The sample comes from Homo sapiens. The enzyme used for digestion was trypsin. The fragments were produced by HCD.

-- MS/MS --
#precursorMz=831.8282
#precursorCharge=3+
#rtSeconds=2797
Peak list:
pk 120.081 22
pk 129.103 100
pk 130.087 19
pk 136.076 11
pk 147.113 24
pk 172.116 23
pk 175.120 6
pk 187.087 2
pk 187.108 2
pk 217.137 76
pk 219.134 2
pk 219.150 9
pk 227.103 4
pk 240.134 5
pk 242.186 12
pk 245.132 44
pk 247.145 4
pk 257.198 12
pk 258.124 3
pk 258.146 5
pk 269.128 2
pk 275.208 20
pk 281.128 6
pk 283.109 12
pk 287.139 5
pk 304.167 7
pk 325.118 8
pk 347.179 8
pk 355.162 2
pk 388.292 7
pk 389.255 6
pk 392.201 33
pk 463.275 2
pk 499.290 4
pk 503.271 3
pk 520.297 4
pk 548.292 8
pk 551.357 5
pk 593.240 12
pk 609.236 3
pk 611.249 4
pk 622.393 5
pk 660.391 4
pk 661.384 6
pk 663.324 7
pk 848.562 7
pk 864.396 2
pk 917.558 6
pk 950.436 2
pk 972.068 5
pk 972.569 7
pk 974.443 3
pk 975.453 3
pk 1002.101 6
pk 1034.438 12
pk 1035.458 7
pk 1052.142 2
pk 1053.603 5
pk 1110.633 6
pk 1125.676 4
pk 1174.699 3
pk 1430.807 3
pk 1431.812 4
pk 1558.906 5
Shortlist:
* MIFVGIKKKEERADLIAYLKK (99%)
Precursor error: +3.0 ppm | Share of listed intensity explained: 74% | Source protein: Cytochrome c (CYCS, P99999) | Species: Homo sapiens | Precursor neutral mass: 2492.463 Da
Labelled peaks: Imm-F = 120.081; y1-18 = 129.103; y1-17 = 130.087; Imm-Y = 136.076; y1 = 147.113; a2 = 217.137; internal-FV-28 = 219.150; internal-KE-18 = 240.134; internal-IK = 242.186; b2 = 245.132; internal-FV = 247.145; y2-18 = 257.198; internal-KE = 258.146; y2 = 275.208; internal-FVG = 304.167; y3 = 388.292; b3 = 392.201; a5 = 520.297; b5 = 548.292; y4 = 551.357; y5 = 622.393; y11^2 = 660.391; y7 = 848.562; b8 = 917.558; b17^2 = 972.068; b17^2 13C = 972.569; y17^2 = 1002.101; b18^2 = 1053.603; b10 = 1174.699; y12-18 = 1430.807; y12-18 13C = 1431.812; y13-18 = 1558.906